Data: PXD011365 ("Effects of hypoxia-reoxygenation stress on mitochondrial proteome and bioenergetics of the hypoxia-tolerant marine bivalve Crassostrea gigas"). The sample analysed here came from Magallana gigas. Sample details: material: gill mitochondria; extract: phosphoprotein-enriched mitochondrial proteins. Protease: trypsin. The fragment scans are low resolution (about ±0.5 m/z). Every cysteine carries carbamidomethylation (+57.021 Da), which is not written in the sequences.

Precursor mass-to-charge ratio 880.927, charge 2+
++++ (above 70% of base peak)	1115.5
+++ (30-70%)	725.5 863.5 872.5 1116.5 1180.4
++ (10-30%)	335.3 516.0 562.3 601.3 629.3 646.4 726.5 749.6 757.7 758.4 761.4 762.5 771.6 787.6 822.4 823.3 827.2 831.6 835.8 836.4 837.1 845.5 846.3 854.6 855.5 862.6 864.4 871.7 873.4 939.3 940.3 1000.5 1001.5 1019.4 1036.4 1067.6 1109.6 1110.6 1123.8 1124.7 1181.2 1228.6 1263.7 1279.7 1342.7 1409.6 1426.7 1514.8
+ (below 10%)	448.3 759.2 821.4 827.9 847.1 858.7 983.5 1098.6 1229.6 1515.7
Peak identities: 335.3 -> y3, 448.3 -> y4, 562.3 -> y5, 629.3 -> b6-NH3, 646.4 -> b6, 725.5 -> y6, 726.5 -> y6 13C, 761.4 -> b7, 831.6 -> y14²⁺, 872.5 -> y7, 873.4 -> y7 13C, 983.5 -> y8-NH3, 1000.5 -> y8, 1001.5 -> y8 13C, 1019.4 -> b9-NH3, 1036.4 -> b9, 1098.6 -> y9-NH3, 1115.5 -> y9, 1116.5 -> y9 13C, 1228.6 -> y10, 1229.6 -> y10 13C, 1342.7 -> y11, 1409.6 -> b12-NH3, 1426.7 -> b12, 1514.8 -> y13, 1515.7 -> y13 13C
What it could be:
1) VFGDNIDQFYNLSTK (prob. 0.99)
Formula: C80H117N19O26
Calculated mass: 1759.8417 Da
Matched intensity: 47%
Bonds covered: 11 of 14
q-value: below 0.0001
Protein: Chloride channel protein (CGI_10012229, K1RFY1)
Position in protein: 592-606
Taxon: Magallana gigas
Observed mass: 1759.839 Da
Order not shown by the fragments: G3-D4, S13-K15